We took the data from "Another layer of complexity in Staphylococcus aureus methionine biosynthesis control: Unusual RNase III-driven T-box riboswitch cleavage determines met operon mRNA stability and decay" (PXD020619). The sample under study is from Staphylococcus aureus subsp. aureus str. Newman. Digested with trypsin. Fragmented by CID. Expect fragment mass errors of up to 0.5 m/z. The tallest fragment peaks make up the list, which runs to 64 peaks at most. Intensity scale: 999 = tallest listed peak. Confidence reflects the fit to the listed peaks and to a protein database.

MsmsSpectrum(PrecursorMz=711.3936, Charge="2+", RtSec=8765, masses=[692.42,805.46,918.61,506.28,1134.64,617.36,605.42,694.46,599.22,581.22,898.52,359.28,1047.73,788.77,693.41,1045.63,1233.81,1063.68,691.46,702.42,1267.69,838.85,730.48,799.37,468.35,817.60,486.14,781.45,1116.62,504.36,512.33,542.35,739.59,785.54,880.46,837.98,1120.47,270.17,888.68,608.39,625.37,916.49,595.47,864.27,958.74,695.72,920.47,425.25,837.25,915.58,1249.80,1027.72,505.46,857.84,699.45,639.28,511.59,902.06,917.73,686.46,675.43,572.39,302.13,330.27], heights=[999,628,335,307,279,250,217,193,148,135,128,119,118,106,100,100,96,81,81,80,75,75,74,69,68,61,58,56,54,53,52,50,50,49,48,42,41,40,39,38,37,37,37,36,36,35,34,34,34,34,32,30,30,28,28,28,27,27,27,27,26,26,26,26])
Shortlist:
1. STVSELLSVFGFK(+8.01) (near certain, 99%)
Modifications: a heavy SILAC label on K13 | Molecular formula: C60[13C]6H104N12[15N]2O20 | Calculated mass: 1420.7693 Da | Explained intensity: 70% | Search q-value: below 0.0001 | Protein match: Dephospho-CoA kinase (coaE, P63830) | Location: 16-28 | Taxon: Staphylococcus aureus | Precursor neutral mass: 1420.773 Da | Stretches of unproven order: S1-T2
Annotated peaks: 270.17 = b3-H2O, 302.13 = y2, 359.28 = y3, 504.36 = b5, 506.28 = y4, 599.22 = b6-H2O, 605.42 = y5, 617.36 = b6, 675.43 = y6-NH3, 692.42 = y6, 693.41 = y6 iso1, 730.48 = b7, 799.37 = b8-H2O, 805.46 = y7, 817.60 = b8, 898.52 = b9-H2O, 916.49 = b9, 918.61 = y8, 1045.63 = b10-H2O, 1047.73 = y9, 1063.68 = b10, 1116.62 = y10-H2O, 1134.64 = y10, 1233.81 = y11, 1249.80 = b12-H2O, 1267.69 = b12